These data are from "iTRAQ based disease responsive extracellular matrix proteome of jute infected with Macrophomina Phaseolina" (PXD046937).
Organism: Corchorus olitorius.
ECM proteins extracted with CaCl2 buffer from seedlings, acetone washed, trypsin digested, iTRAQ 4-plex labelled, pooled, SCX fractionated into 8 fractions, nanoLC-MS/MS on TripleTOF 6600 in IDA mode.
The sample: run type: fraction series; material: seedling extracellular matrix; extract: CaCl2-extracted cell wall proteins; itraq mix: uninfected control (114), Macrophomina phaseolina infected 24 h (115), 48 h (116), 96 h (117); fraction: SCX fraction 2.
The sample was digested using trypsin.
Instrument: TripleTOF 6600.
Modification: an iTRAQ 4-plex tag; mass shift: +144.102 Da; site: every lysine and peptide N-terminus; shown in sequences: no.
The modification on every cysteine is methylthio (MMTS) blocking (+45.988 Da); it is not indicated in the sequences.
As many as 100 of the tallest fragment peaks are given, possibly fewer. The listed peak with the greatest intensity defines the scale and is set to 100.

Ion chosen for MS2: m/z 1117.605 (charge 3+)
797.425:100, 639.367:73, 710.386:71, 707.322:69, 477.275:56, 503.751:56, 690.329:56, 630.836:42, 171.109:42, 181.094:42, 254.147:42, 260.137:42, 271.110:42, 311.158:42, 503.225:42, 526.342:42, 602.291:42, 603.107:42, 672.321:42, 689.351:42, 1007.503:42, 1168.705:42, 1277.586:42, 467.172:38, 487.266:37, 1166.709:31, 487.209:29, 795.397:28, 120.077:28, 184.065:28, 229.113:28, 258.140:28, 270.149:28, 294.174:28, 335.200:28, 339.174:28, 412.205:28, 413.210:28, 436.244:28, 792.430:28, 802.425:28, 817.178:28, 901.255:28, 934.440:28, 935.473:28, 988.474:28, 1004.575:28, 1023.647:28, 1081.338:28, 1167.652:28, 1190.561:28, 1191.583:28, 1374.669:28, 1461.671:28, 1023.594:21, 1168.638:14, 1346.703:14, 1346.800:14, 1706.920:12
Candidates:
- DSTTASLNAANSNIPAPTLSLSGLISAFSNK (strong)
Modifications: only the fixed ones | Chemical formula: C139[13C]6H240N38[15N]2O50 | Matched intensity: 26% | Bonds covered: 9 of 30 | Taxon: Corchorus olitorius
Marked peaks:
ion	m/z
b1	260.137
b5-H2O	602.291
y4	639.367
b6	707.322
y5	710.386
y6	797.425
b9-NH3	988.474
y8	1023.594
y10	1167.652
b11	1190.561
b12	1277.586